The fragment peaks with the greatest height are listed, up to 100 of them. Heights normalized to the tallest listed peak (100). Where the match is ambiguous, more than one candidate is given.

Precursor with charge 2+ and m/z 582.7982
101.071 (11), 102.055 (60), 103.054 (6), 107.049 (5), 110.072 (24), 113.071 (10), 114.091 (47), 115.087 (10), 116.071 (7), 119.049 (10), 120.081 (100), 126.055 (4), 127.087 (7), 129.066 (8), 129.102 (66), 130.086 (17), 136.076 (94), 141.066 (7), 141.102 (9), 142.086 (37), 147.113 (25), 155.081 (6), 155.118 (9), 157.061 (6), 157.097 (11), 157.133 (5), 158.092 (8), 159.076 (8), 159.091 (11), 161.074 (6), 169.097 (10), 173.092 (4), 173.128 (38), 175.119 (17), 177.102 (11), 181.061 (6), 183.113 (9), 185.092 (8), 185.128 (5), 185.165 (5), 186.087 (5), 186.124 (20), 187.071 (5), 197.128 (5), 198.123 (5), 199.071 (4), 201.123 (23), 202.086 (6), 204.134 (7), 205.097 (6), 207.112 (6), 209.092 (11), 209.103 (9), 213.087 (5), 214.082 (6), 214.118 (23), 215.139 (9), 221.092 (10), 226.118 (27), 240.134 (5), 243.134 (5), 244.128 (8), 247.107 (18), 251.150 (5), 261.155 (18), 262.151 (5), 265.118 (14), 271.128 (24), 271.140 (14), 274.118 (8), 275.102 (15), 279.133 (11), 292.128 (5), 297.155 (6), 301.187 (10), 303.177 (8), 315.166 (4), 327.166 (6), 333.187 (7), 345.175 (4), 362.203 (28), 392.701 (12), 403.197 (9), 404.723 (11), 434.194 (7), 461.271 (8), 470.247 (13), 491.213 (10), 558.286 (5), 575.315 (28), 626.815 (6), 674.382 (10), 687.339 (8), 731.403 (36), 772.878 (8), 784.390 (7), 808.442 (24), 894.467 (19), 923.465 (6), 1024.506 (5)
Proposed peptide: (ac)-VEYGVNVTNK
ID confidence: near certain, 99%
Alternative assignments: -
PTMs: acetylation on the N-terminus | Intensity explained: 42% | Bond coverage: 9 of 9 | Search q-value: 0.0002 | Neutral mass: 1163.582 Da | Order not shown by the fragments: none
Marked peaks: 147.113 -> y1 | 261.155 -> y2 | 362.203 -> y3 | 461.271 -> y4 | 575.315 -> y5 | 674.382 -> y6 | 731.403 -> y7 | 894.467 -> y8 | 142.086 -> b1 | 271.128 -> b2 | 434.194 -> b3 | 491.213 -> b4 | 129.102 -> y1-H2O | 130.086 -> y1-NH3 | 244.128 -> y2-NH3 | 345.175 -> y3-NH3 | 558.286 -> y5-NH3 | 114.091 -> a1 | 243.134 -> a2 | 271.140 -> int(GVN) | 297.155 -> int(NVT-H2O) | 315.166 -> int(NVT) | 102.055 -> imm E | 136.076 -> imm Y

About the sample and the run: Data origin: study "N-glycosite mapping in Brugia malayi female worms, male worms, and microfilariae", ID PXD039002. Sample species: Brugia malayi. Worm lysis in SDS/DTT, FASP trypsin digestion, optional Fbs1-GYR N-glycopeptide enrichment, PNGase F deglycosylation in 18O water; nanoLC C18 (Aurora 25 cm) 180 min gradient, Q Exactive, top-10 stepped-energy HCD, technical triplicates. Proteolysis was carried out with trypsin. Spectra were acquired by HCD fragmentation; the instrument was Q Exactive.